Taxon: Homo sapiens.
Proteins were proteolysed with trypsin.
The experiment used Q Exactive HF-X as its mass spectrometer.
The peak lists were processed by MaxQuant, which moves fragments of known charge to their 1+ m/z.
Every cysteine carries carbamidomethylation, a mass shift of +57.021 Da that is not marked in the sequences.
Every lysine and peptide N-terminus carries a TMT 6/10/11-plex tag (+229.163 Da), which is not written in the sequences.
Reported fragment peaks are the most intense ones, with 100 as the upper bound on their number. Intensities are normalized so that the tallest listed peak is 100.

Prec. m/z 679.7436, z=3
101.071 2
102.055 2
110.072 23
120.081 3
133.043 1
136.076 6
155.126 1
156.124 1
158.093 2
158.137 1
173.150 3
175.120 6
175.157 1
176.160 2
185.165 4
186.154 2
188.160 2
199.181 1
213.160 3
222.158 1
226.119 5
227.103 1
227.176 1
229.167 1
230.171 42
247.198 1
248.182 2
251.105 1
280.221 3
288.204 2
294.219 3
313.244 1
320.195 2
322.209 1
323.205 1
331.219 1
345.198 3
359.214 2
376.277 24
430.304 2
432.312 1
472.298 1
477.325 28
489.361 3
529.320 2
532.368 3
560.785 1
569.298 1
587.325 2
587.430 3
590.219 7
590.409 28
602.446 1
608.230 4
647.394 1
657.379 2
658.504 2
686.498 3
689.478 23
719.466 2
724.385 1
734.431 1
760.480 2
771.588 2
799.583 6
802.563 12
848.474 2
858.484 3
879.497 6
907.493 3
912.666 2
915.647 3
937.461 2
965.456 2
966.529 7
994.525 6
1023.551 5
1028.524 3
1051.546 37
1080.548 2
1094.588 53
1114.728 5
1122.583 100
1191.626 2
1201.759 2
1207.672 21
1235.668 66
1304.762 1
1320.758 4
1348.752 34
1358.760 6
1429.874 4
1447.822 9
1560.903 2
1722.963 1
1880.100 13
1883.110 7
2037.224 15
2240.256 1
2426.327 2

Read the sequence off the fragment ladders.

The precursor, m/z 679.7436 with charge state 3+, has neutral mass 2036.209 Da.

The y-ion series, read from the C-terminus, with a start of 19.018 (water plus a proton):
y1 376.277: +357.259 = K(+229.16)
y2 477.325: +101.048 = T
y3 590.409: +113.084 = L/I
y4 689.478: +99.069 = V
y5 802.563: +113.085 = L/I
y6 915.647: +113.084 = L/I
Delta (MH+ - last y): 1121.57 = a gap of unknown composition

We read the b series from the N-terminus, starting from a proton (1.007):
b1 587.430: +586.423 = K(+229.16) with the terminal +229.16
b3 907.493: +320.063 = tentatively C(+57.02) + C(+57.02)
b4 994.525: +87.032 = S
b5 1051.546: +57.021 = G
b6 1122.583: +71.037 = A
b7 1235.668: +113.085 = L/I
b8 1348.752: +113.084 = L/I
b9 1447.822: +99.070 = V
b10 1560.903: +113.081 = L/I
Gap between the last b ion and the whole peptide (MH+, less water): 458.30 = maybe K(+229.16) + T; order not shown

From these steps alone: K<320.063>SGALLVLTK. L is written for L/I.

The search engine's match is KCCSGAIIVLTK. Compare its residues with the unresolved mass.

The gap of 320.063 is C[Carbamidomethyl]C[Carbamidomethyl], calculated 320.061.
The whole peptide comes to 2036.209 Da, against 2036.209 measured.

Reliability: 99%
Fragment matches:
b6: 1122.583
b7: 1235.668
a6: 1094.588
tag ion: 230.171
b5: 1051.546
b8: 1348.752
y3: 590.409
y2: 477.325
y1: 376.277
y4: 689.478
a7: 1207.672
prec: 2037.224
y5: 802.563
b9: 1447.822
a4: 966.529
b4: 994.525
a3: 879.497
a5: 1023.551
internal IV-CO: 185.165
a8: 1320.758
b3: 907.493
b1: 587.430
b1(2+): 294.219
y6: 915.647
internal IV: 213.160
b10: 1560.903
a2: 719.466
internal II: 227.176
Imm-C(cam): 133.043
internal II-CO: 199.181